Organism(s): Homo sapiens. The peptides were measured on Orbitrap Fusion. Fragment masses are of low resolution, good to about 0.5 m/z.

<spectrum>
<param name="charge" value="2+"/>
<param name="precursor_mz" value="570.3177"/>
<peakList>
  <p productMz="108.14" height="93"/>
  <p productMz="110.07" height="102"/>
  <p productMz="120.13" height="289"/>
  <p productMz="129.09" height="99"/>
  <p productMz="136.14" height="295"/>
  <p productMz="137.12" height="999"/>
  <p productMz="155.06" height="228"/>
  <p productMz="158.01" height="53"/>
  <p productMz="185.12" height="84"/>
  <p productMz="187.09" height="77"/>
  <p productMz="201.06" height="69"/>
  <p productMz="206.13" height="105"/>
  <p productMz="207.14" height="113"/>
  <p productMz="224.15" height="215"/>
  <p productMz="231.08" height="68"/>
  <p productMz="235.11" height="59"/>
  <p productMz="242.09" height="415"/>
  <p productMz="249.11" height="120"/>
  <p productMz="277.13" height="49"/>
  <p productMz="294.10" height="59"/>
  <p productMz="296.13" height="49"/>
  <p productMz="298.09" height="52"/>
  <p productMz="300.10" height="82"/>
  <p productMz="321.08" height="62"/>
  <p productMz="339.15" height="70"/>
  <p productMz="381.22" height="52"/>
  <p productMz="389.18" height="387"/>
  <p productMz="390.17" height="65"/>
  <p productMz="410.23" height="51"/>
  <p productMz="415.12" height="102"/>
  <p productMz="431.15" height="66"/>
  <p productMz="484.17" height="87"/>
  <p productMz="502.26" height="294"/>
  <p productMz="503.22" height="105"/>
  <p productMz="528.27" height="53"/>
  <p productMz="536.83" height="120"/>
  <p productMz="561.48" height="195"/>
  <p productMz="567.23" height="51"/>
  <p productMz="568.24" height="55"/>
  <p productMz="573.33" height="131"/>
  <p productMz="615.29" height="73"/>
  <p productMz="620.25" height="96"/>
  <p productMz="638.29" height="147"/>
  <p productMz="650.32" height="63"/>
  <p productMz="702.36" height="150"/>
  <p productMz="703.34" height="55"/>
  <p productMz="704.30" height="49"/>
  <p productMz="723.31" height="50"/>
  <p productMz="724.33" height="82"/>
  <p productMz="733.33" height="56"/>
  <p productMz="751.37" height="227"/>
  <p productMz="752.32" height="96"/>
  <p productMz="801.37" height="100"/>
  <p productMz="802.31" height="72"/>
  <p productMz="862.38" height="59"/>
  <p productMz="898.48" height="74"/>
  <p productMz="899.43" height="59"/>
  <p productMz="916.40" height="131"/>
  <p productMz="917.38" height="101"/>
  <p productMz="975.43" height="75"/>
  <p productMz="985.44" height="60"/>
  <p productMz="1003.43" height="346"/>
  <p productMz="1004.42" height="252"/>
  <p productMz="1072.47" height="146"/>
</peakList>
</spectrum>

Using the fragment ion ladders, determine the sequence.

The neutral mass of the precursor (m/z 570.3177, 2+) is 1138.621 Da.

In the y series, reading runs from the C-terminus and begins at water plus a proton (19.018):
y? 155.06: +136.04 = a gap that this step does not resolve
y? 242.09: +87.03 = S
y? 389.18: +147.09 = F
y? 502.26: +113.08 = L/I
y? 573.33: +71.07 = A
y? 702.36: +129.03 = E
y? 801.37: +99.01 = V
y? 916.40: +115.03 = D
y? 1003.43: +87.03 = S
Last y ion to MH+: 136.20 = a gap that this step does not resolve

b series | from N-terminus | start H+ (1.007):
b? 224.15: +223.14 = a gap that this step does not resolve
b? 339.15: +115.00 = D
b? 567.23: +228.08 = a mass that would fit D + L/I, or E + V, or M + P, or N + N
b? 638.29: +71.06 = A
b? 751.37: +113.08 = L/I
Remaining mass between the last b ion and MH+ - H2O: 370.25 = a gap that this step does not resolve

From these steps alone: <136.20>SDVEALFS<136.04>. Each L may be isoleucine.

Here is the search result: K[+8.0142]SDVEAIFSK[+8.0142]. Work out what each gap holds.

136.20: K[+8.0142], 136.109 by calculation
136.04: K[+8.0142], 136.109 by calculation
Whole peptide: calculated 1138.620 Da, measured 1138.621.

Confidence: 0.99
Matched peaks: 120.13 imm(F), 137.12 y1-18, 155.06 y1, 206.13 b2-18, 207.14 b2-17, 224.15 b2, 242.09 y2, 321.08 b3-18, 339.15 b3, 389.18 y3, 390.17 y3 13C, 410.23 a4, 484.17 y4-18 or b9-18(2+), 502.26 y4, 503.22 y4 13C, 561.48 parent-18(2+), 567.23 b5, 573.33 y5, 620.25 b6-18, 638.29 b6, 702.36 y6, 703.34 y6 13C, 723.31 a7, 733.33 b7-18, 751.37 b7, 752.32 b7 13C, 801.37 y7, 916.40 y8, 1003.43 y9, 1004.42 y9 13C